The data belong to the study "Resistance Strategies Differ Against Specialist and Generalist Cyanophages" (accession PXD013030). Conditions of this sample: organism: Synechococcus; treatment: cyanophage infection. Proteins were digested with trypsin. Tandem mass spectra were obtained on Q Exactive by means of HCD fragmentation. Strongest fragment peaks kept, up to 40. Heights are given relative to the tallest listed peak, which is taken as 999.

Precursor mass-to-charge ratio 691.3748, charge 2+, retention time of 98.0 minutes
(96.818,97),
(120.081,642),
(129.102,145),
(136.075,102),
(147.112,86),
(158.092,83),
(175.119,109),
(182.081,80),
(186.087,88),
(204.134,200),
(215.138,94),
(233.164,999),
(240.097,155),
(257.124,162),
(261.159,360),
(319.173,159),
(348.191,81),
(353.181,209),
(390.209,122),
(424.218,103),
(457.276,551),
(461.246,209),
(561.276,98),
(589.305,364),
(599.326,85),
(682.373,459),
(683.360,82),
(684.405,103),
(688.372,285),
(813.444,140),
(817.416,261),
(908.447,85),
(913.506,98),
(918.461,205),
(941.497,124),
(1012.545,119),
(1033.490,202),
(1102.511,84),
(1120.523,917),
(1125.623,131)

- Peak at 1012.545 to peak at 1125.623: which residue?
  A gap of 113.078 fits leucine or isoleucine (L/I), residue mass 113.084.

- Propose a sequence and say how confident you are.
  #1 QQLAQENLPGVGK | 99%

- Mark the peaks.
  147.112: y1, 204.134: y2, 457.276: y5, 684.405: y7, 813.444: y8, 941.497: y9, 1012.545: y10, 1125.623: y11, 257.124: b2, 129.102: y1-H2O, 240.097: b2-NH3, 353.181: b3-NH3, 424.218: b4-NH3, 908.447: b8-NH3, 682.373: precursor-H2O 2+
Likely interfering peptide: FLSNTEVQAASGR, charge 2, m/z 690.35; its peaks: 175.119: y1, 261.159: b2, 319.173: y3, 348.191: b3, 390.209: y4, 461.246: y5, 589.305: y6, 688.372: y7, 817.416: y8, 918.461: y9